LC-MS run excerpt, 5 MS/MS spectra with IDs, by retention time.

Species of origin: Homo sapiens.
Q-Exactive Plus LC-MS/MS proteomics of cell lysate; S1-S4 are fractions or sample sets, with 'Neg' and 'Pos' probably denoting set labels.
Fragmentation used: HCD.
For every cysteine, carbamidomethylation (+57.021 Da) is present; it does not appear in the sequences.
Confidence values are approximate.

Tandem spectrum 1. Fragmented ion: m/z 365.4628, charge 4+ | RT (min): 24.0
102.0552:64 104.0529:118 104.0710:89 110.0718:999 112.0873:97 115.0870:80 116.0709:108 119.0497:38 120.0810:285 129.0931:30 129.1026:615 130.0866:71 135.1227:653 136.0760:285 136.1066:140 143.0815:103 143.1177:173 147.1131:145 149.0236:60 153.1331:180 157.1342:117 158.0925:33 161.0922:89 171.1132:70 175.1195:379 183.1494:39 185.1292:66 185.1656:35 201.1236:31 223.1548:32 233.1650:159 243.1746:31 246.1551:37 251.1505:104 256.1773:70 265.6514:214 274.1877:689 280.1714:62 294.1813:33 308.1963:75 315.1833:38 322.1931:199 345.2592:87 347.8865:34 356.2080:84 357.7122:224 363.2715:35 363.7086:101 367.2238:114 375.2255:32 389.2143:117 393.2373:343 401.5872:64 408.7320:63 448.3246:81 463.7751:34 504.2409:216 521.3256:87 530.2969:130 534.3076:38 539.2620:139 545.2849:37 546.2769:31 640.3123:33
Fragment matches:
ion	m/z
y1	175.1195
y2	274.1877
y3	389.2143
y4	504.2409
y7^2	408.7320
y9^3	356.2080
b2	256.1773
b3	393.2373
b4	530.2969
b4^2	265.6514
b5^2	322.1931
b6^2	357.7122
y1-17	158.0925
b2-17^2	120.0810
b3-18	375.2255
internal LA-28	157.1342
internal LA	185.1292
internal HL-28	223.1548
internal HL	251.1505
imm. H	110.0718
imm. R-17	112.0873
Sequences that fit: {"RVHHLALKDDVR": 0.99}
Intensity explained: 50%

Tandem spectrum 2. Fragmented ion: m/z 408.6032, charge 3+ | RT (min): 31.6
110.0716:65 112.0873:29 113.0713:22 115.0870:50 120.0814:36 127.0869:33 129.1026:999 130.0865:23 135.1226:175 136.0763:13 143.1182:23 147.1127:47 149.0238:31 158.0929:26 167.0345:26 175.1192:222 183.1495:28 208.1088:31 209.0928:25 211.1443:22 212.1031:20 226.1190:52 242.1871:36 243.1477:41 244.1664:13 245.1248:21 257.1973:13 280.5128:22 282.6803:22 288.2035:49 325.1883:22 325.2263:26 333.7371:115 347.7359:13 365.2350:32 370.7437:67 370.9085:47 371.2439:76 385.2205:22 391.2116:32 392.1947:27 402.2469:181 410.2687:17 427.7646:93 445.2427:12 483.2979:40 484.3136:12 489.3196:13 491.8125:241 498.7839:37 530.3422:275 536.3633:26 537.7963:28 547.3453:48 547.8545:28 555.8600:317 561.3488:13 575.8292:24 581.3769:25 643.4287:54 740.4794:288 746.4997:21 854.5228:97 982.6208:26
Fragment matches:
ion	m/z
y1	175.1192
y2	288.2035
y3	402.2469
y4	530.3422
y5	643.4287
y6	740.4794
y6^2	370.7437
y7	854.5228
y7^2	427.7646
y8	982.6208
y8^2	491.8125
y9^2	555.8600
y9^3	370.9085
b2	242.1871
b5	581.3769
b6^2	347.7359
y1-17	158.0929
y3-17	385.2205
y8-17^2	483.2979
y9-17^2	547.3453
b5-17^2	282.6803
internal PL-28	183.1495
internal PL	211.1443
internal NP	212.1031
internal KN	243.1477
internal KK	257.1973
internal NPL	325.1883
internal KKN	371.2439
imm. R-17	112.0873
Sequences that fit: {"LKKNPLKNLR": 0.99}
Intensity explained: 53%

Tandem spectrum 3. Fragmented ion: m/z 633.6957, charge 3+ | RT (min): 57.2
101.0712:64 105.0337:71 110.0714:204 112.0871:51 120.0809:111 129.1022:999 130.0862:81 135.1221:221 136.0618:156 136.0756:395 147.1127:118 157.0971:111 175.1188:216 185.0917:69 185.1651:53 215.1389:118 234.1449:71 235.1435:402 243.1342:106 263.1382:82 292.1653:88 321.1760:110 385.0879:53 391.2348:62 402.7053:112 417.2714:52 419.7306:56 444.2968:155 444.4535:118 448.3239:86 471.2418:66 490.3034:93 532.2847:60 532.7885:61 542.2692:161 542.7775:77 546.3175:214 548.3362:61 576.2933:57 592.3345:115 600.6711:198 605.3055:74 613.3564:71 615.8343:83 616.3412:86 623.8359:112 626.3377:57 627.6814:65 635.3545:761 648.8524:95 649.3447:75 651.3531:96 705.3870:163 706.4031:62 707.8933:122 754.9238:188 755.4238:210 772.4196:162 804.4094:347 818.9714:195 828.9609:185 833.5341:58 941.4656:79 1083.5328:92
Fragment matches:
ion	m/z
y1	147.1127
y2	234.1449
y3	321.1760
y6	592.3345
y8	804.4094
y8^2	402.7053
y9	941.4656
y9^2	471.2418
y12^2	648.8524
y13^2	705.3870
y14^2	754.9238
y15^2	818.9714
y15^3	546.3175
y16^3	600.6711
b2	263.1382
b3	391.2348
b4	490.3034
b9^2	548.3362
y1-18	129.1022
y1-17	130.0862
y11-17^2	576.2933
a2	235.1435
precursor-18^3	627.6814
imm. Q	101.0712
imm. H	110.0714
imm. Y	136.0756
y14^2+i	755.4238
Sequences that fit: {"VYKVLKQVHPDTGISSK": 0.99}
Intensity explained: 53%

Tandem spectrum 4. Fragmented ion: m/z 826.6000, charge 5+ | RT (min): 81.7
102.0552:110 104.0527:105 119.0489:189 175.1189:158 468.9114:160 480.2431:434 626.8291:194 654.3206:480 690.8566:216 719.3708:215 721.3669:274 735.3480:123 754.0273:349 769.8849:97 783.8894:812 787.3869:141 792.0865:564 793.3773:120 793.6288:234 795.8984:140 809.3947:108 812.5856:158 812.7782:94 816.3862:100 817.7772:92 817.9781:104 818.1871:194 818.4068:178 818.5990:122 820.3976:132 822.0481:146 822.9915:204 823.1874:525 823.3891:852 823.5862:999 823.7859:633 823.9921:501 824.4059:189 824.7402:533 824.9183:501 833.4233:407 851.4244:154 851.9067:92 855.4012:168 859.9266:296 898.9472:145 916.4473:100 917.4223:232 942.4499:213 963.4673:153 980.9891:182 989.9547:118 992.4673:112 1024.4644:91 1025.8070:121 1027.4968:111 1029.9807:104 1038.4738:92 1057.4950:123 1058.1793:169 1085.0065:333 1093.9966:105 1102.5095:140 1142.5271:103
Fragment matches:
ion	m/z
y1	175.1189
y11^3	468.9114
y13^2	795.8984
y15^2	859.9266
y17^2	980.9891
y17^3	654.3206
y20^2	1102.5095
y20^3	735.3480
y22^3	822.0481
y29^3	1057.4950
b8^2	480.2431
b11^2	626.8291
b12^2	690.8566
b13^2	719.3708
b14^2	783.8894
b15^2	833.4233
b16^2	898.9472
b17^2	963.4673
b19^2	1027.4968
b20^2	1085.0065
b23^3	823.3891
y13-17^2	787.3869
y15-17^2	851.4244
y18-17^2	1029.9807
y20-17^2	1093.9966
b8-17	942.4499
b15-17^2	824.9183
precursor-18^5	822.9915
precursor-17^5	823.1874
imm. E	102.0552
imm. M	104.0527
Sequences that fit: {"GRRPQYSNPPVQGEVMEGADNQGAGEQGRPVRQNMYR": 0.90}
Intensity explained: 52%

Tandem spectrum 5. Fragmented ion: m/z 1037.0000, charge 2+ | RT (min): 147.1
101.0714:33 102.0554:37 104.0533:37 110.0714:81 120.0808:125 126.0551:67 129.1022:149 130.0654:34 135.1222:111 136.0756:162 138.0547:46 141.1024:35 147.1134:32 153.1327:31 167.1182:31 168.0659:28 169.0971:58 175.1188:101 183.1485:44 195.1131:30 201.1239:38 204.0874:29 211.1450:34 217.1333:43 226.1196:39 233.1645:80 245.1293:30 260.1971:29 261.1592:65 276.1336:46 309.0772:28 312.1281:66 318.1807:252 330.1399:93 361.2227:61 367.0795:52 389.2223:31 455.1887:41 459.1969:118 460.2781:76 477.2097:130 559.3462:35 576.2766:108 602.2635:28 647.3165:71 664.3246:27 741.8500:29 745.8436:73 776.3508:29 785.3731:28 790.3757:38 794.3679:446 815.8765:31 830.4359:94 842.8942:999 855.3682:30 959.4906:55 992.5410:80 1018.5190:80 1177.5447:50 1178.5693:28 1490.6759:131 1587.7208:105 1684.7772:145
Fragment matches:
ion	m/z
y8	830.4359
y11	1177.5447
y14	1490.6759
y14^2	745.8436
y15	1587.7208
y15^2	794.3679
y16	1684.7772
y16^2	842.8942
b2	261.1592
b3	318.1807
b4	389.2223
a2	233.1645
a4	361.2227
internal AP-28	141.1024
internal PP-28	167.1182
internal AP	169.0971
internal PP	195.1131
internal SL	201.1239
internal GAP	226.1196
internal FGA	276.1336
imm. E	102.0554
imm. M	104.0533
imm. F	120.0808
Sequences that fit: {"IFGAPPPSESMEGPSLVRDS": 0.90}
Intensity explained: 56%